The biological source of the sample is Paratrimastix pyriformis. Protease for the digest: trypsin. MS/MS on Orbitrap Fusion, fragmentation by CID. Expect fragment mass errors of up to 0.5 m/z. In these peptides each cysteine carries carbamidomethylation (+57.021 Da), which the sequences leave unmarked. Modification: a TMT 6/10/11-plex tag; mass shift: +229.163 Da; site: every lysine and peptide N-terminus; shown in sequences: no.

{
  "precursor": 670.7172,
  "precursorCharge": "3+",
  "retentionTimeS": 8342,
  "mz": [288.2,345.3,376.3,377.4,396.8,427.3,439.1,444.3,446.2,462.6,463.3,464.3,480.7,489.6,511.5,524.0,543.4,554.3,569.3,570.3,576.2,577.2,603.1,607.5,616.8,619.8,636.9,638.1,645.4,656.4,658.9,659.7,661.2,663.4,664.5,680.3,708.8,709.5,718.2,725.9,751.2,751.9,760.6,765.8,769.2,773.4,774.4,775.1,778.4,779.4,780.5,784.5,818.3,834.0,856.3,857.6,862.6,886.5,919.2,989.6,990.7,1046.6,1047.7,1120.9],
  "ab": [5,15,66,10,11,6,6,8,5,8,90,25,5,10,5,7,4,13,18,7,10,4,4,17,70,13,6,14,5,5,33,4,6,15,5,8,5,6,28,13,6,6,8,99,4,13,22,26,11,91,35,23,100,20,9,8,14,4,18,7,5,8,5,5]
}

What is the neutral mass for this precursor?
2009.130 Da, the result of (m/z minus 1.00728) times 3.

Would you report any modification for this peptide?
No modifications to list.

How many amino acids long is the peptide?
It has 14 residues.

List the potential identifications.
SSLYVPLGWDSLSK, probability 99%

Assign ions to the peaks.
[(376.3, "y1"), (377.4, "y1 isotope"), (446.2, "y2-NH3"), (463.3, "y2"), (464.3, "y2 isotope"), (511.5, "y7 2+"), (524.0, "b8 2+"), (576.2, "y3"), (577.2, "y3 isotope"), (607.5, "y9-H2O 2+"), (616.8, "b9 2+ or y9 2+"), (645.4, "y4-H2O"), (663.4, "y4"), (664.5, "y4 isotope"), (680.3, "b4"), (718.2, "b11 2+"), (765.8, "b12-H2O 2+"), (774.4, "b12 2+"), (778.4, "y5"), (779.4, "b5"), (780.5, "b5 isotope"), (818.3, "b13 2+"), (989.6, "b7"), (990.7, "b7 isotope"), (1046.6, "b8"), (1047.7, "b8 isotope")]

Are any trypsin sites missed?
None present.

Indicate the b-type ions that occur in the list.
b4, b5, b7, b8, b11, b12 and b13.

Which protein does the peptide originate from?
Dynein light intermediate chain (PAPYR_3494, A0ABQ8UMP4), residues 307 to 320.